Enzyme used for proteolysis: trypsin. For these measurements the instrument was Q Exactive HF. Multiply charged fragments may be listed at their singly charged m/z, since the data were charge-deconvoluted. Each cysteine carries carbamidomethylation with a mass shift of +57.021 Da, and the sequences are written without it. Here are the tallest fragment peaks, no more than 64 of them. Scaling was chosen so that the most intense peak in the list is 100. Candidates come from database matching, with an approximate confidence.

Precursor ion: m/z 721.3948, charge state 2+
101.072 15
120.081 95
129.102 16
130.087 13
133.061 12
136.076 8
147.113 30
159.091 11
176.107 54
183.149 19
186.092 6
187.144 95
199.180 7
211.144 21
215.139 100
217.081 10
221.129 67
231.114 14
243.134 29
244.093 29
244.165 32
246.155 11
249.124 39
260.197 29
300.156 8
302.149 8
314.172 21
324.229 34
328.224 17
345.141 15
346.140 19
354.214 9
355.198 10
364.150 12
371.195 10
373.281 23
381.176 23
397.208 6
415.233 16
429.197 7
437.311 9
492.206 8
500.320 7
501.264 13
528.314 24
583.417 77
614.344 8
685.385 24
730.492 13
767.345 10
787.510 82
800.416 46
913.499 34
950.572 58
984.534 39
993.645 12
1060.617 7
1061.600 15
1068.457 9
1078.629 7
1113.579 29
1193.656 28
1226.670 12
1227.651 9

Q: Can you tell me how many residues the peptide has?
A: Length: 12 residues.

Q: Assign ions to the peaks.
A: 147.113 y1 | 260.197 y2 | 373.281 y3 | 583.417 y5 | 730.492 y6 | 787.510 y7 | 950.572 y8 | 1078.629 y9 | 1193.656 y10 | 249.124 b2 | 364.150 b3 | 492.206 b4 | 129.102 y1-H2O | 130.087 y1-NH3 | 1061.600 y9-NH3 | 231.114 b2-H2O | 346.140 b3-H2O | 221.129 a2 | 183.149 internal-PI-CO | 211.144 internal-PI | 217.081 internal-TD | 244.093 internal-DQ | 302.149 internal-GFP | 324.229 internal-PII | 345.141 internal-TDQ | 415.233 internal-GFPI | 437.311 internal-PIII | 101.072 Q immonium | 120.081 F immonium | 136.076 Y immonium

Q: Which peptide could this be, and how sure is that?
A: FTDQYGFPIIIK
Estimated confidence: 90%